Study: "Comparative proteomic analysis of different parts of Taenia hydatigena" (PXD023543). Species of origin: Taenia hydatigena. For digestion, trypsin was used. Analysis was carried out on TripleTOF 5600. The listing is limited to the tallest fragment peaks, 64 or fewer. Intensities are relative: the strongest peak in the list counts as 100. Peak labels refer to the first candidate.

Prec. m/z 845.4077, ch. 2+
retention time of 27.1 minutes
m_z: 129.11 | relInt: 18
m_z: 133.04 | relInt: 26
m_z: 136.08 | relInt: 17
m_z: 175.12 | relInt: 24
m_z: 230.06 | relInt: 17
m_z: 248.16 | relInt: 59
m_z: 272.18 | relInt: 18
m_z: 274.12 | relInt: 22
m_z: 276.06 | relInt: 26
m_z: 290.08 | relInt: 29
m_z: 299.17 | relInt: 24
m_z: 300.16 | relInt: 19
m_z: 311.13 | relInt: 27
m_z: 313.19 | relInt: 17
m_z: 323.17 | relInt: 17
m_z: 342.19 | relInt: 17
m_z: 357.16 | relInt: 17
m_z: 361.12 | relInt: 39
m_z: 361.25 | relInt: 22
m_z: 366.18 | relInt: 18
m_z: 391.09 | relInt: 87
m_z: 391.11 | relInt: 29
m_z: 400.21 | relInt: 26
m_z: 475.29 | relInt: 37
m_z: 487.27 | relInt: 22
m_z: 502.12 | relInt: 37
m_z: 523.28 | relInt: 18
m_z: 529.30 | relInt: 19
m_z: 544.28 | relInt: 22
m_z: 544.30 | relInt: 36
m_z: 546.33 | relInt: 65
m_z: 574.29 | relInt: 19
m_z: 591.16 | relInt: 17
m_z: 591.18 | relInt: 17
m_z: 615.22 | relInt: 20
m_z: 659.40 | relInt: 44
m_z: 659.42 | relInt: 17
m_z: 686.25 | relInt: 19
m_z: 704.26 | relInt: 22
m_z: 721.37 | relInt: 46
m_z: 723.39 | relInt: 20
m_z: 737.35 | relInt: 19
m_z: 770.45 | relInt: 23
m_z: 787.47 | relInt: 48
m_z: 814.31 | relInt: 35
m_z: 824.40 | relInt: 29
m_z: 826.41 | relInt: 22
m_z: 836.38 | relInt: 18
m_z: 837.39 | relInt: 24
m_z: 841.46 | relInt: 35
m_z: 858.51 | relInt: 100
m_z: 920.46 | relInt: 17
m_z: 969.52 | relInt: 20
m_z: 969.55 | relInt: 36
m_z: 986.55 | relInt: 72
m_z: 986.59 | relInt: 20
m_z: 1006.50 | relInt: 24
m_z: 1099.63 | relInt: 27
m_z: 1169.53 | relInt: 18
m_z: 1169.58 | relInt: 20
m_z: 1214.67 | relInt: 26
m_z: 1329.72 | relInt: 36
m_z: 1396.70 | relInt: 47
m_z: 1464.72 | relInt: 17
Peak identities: y2 at 248.16, y3 at 361.25, y4 at 475.29, y5 at 546.33, y6 at 659.40, y7 at 787.47, y8 at 858.51, y9 at 986.55, y10 at 1099.63, y11 at 1214.67, y12 at 1329.72, b3 at 361.12, b5 at 591.18, b6 at 704.26, y5-NH3 at 529.30, y7-NH3 at 770.45, y8-NH3 at 841.46, y9-NH3 at 969.55, b6-H2O at 686.25, b7-H2O at 814.31, internal-EC[Carbamidomethyl] at 290.08, internal-IAN at 299.17, imm. C(cam) at 133.04
Matches:
* AEC[Carbamidomethyl]DDLQAQIANITK [99%]
Modifications: carbamidomethylation on C3 | Calculated mass: 1688.8039 Da | Backbone bonds with an ion: 11 of 14 | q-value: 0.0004 | Measured neutral mass: 1688.801 Da | Stretches of unproven order: A1-C3, T14-K15